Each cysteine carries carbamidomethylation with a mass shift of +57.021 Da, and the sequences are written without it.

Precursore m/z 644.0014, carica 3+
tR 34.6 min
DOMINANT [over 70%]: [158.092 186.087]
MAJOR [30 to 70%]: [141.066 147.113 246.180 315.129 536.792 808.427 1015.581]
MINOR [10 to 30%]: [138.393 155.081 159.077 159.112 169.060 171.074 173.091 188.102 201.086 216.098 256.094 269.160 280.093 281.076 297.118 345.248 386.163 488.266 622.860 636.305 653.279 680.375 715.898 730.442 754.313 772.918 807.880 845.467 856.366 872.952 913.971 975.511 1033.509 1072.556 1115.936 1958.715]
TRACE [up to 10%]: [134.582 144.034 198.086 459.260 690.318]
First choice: NAEANADTKGLDTGNLVVK
ID confidence: 99%
PTMs: none
Chemical formula: C80H136N24O31
Calculated monoisotopic mass: 1928.9803 Da
Error: +1.1 ppm
Share of listed intensity explained: 63%
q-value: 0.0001
Protein match: Large ribosomal subunit protein uL22 (ASPBRDRAFT_63028, A0A1L9URT7)
Residues: 216-234
Taxon: Aspergillus brasiliensis
Order not shown by the fragments: N1-A2, T8-K9, G10-L11, T13-L16
Fragment annotation: 147.113 is y1, 246.180 is y2, 345.248 is y3, 730.442 is y7, 845.467 is y8, 1015.581 is y10, 622.860 is y12^2+, 680.375 is y13^2+, 715.898 is y14^2+, 772.918 is y15^2+, 808.427 is y16^2+, 872.952 is y17^2+, 186.087 is b2, 315.129 is b3, 386.163 is b4, 169.060 is b2-NH3, 297.118 is b3-H2O, 158.092 is a2, 141.066 is int. TG-H2O, 159.077 is int. TG, 173.091 is int. AE-CO, 201.086 is int. AE

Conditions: The sample is from Aspergillus brasiliensis CBS 101740. Proteins were proteolysed with trypsin. Measured on Q Exactive HF.